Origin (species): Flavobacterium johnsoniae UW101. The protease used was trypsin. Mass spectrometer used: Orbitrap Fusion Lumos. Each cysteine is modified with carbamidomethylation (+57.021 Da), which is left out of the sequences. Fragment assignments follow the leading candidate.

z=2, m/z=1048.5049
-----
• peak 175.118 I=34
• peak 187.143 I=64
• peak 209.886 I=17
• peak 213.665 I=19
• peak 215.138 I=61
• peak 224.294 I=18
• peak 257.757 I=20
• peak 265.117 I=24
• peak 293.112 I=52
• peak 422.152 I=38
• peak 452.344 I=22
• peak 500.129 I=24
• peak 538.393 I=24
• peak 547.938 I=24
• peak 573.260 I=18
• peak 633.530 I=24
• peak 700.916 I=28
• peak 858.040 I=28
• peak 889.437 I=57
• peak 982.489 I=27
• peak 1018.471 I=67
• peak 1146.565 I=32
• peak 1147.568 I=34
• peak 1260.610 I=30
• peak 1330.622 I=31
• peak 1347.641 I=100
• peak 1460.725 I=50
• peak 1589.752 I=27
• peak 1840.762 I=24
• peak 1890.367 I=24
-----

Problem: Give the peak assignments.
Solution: 175.118: y1, 187.143: a2, 215.138: b2, 265.117: YE-CO internal, 293.112: YE internal, 422.152: YEE internal, 889.437: y7, 1018.471: y8, 1146.565: y9, 1147.568: y9 isotope, 1260.610: y10, 1330.622: y11-NH3, 1347.641: y11, 1460.725: y12

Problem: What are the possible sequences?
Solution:
#1 TIYEELSNKENQEEITR (almost certain)

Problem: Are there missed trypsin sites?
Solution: 1 found, after K9.

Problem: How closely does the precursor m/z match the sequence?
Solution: The computed m/z is 1048.5107; the error is therefore -5.6 ppm.

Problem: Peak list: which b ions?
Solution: b2.